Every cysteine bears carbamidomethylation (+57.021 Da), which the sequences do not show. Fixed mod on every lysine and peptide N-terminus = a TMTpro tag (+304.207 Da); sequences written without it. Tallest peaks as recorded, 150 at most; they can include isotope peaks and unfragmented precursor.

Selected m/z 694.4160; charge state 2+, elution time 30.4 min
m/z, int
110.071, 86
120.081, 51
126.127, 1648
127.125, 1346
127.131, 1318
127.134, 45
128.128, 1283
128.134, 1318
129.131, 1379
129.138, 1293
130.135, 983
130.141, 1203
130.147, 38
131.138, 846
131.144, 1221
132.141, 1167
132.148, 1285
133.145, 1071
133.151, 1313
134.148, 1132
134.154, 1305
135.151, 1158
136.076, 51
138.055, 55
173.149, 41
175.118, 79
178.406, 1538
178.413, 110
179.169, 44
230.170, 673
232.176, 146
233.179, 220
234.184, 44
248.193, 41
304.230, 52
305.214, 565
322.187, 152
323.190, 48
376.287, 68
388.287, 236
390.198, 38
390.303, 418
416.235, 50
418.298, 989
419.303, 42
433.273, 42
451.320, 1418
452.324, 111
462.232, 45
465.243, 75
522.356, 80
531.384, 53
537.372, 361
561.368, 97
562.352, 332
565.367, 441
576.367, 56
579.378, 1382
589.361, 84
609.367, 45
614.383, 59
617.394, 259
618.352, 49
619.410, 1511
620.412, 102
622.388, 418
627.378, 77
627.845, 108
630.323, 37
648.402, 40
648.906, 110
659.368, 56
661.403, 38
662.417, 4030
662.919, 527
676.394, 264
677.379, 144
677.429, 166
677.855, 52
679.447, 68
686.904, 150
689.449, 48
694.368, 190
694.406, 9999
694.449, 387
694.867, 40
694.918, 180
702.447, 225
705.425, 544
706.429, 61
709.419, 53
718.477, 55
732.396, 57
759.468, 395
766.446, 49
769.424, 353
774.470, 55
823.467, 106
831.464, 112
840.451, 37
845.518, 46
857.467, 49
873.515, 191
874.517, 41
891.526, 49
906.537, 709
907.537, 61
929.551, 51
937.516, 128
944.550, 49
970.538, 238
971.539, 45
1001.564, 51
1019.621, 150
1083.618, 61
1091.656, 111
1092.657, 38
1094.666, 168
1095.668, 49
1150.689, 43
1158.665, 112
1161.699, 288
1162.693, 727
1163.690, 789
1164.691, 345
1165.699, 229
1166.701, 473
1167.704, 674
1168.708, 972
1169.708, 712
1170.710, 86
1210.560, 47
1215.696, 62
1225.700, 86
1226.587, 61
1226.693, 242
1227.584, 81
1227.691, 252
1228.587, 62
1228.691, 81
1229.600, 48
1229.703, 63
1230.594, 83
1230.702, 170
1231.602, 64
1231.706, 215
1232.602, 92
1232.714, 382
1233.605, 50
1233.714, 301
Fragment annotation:
* 451.320 = y(1)
* 522.356 = y(2)
* 619.410 = y(3)
* 766.446 = y(4)
* 823.467 = y(5)
* 970.538 = y(6)
* 418.298 = b(1)
* 565.367 = b(2)
* 622.388 = b(3)
* 769.424 = b(4)
* 937.516 = b(6)
* 702.447 = y(4)-CH4SO
* 759.468 = y(5)-CH4SO
* 906.537 = y(6)-CH4SO
* 705.425 = b(4)-CH4SO
* 873.515 = b(6)-CH4SO
* 390.303 = a(1)
* 537.372 = a(2)
* 662.417 = precursor-CH4SO^2
* 120.081 = imm. F
* 305.214 = tag ion
* 126.127 = reporter ion
* 127.125 = reporter ion
* 127.131 = reporter ion
* 127.134 = reporter ion
* 128.128 = reporter ion
* 128.134 = reporter ion
* 129.131 = reporter ion
* 129.138 = reporter ion
* 130.135 = reporter ion
* 130.141 = reporter ion
* 130.147 = reporter ion
* 131.138 = reporter ion
* 131.144 = reporter ion
* 132.141 = reporter ion
* 132.148 = reporter ion
* 133.145 = reporter ion
* 133.151 = reporter ion
* 134.148 = reporter ion
* 134.154 = reporter ion
* 135.151 = reporter ion
* 419.303 = b(1) 13C
* 452.324 = y(1) 13C
* 620.412 = y(3) 13C
* 662.919 = precursor-CH4SO^2 13C
* 706.429 = b(4)-CH4SO 13C
* 874.517 = b(6)-CH4SO 13C
* 907.537 = y(6)-CH4SO 13C
* 971.539 = y(6) 13C
Sequence: LFGM(ox)PAK (confidence 99%)
PTMs: oxidation on M4
Calculated mass: 1386.8190 Da
Precursor mass error: -1.1 ppm
Matched intensity: 57%
Cleavages seen: 6 of 6
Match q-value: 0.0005
Neutral mass: 1386.817 Da

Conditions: Material from Homo sapiens was analysed. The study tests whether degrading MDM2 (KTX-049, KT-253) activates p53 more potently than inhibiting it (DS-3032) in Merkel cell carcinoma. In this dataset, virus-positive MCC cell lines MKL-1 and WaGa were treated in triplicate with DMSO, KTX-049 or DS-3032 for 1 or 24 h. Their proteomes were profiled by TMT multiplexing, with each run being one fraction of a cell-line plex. Proteolysis: trypsin. The instrument was Orbitrap Fusion Lumos, and the fragmentation method was HCD.